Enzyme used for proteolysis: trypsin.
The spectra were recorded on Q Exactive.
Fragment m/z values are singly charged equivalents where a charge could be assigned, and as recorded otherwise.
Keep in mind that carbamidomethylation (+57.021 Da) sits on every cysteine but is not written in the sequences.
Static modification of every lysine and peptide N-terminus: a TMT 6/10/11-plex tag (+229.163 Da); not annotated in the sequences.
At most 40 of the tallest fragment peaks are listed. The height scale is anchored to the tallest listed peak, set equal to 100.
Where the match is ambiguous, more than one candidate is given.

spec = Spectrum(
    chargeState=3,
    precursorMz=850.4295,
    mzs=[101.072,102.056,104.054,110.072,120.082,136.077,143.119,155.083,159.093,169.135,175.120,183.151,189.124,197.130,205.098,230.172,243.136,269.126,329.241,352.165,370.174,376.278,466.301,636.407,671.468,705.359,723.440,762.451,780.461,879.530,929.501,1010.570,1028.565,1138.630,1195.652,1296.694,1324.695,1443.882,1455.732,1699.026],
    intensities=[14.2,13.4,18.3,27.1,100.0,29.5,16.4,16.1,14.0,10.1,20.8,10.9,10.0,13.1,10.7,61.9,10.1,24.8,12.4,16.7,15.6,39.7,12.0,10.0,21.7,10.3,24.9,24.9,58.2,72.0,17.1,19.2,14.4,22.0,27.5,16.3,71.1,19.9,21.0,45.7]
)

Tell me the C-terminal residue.
Leucine or isoleucine [L/I].

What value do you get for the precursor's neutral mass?
It comes to 2548.267 Da, via (m/z − 1.00728) × 3.

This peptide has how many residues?
Peptide length = 22 residues.

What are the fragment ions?
101.072 → imm Q
102.056 → imm E
104.054 → imm M
110.072 → imm H
120.082 → imm F
155.083 → internal PG
189.124 → y2
205.098 → internal FG
230.172 → whole tag
243.136 → internal LE
269.126 → internal PGN
329.241 → b1
370.174 → internal PGNT
466.301 → b2
636.407 → b4
705.359 → y7
723.440 → b5
762.451 → b6-H2O
780.461 → b6
879.530 → b7
1010.570 → b8
1138.630 → b9
1195.652 → b10
1296.694 → a11
1324.695 → b11
1455.732 → b12

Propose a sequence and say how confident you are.
1. VHGLSGVMQGEMLEFPGNTFGL (0.99)

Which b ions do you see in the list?
b1, b2, b4, b5, b6, b7, b8, b9, b10, b11 and b12.

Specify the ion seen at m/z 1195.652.
It is b10 at m/z 1195.652: the first 10 residues (VHGLSGVMQG), charge 1+.

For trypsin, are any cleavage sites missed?
Zero.